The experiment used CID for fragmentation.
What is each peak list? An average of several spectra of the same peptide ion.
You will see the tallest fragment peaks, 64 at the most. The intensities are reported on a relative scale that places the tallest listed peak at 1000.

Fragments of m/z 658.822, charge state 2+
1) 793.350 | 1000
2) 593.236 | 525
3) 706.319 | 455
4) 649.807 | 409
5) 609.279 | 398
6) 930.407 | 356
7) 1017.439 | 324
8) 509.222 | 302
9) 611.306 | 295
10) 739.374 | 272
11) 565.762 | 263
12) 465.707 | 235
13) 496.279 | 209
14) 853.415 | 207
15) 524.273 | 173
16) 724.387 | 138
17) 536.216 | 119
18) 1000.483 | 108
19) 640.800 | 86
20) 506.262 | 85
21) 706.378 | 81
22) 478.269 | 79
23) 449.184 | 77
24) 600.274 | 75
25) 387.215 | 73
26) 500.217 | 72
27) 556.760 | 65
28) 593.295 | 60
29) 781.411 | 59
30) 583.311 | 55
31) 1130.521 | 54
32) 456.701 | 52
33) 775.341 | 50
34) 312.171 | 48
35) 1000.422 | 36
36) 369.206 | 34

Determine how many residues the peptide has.
Peptide length = 13 residues.

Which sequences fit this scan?
#1 VSLSHSLGSGGC(cam)R	confident

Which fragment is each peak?
369.206 (b4-H2O), 387.215 (b4), 449.184 (y4), 456.701 (y9-H2O^2), 465.707 (y9^2), 496.279 (a5), 500.217 (y10-H2O^2), 506.262 (b5-H2O), 509.222 (y10^2), 524.273 (b5), 536.216 (y5), 556.760 (y11-H2O^2), 565.762 (y11^2), 583.311 (a6), 593.236 (y6), 593.295 (b6-H2O), 600.274 (y12-H2O^2), 609.279 (y12^2), 611.306 (b6), 649.807 (precursor-H2O^2), 706.319 (y7), 706.378 (b7-H2O), 724.387 (b7), 775.341 (y8-H2O), 781.411 (b8), 793.350 (y8), 930.407 (y9), 1017.439 (y10), 1130.521 (y11)

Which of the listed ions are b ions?
b4, b5, b6, b7 and b8.

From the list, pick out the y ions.
y4, y5, y6, y7, y8, y9, y10, y11 and y12.

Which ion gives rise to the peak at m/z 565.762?
m/z 565.762 corresponds to y11^2, i.e. the last 11 residues (LSHSLGSGGCR), charge 2+.

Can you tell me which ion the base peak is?
The peak at m/z 793.350 is assigned to y8, which represents the last 8 residues (SLGSGGCR), charge 1+.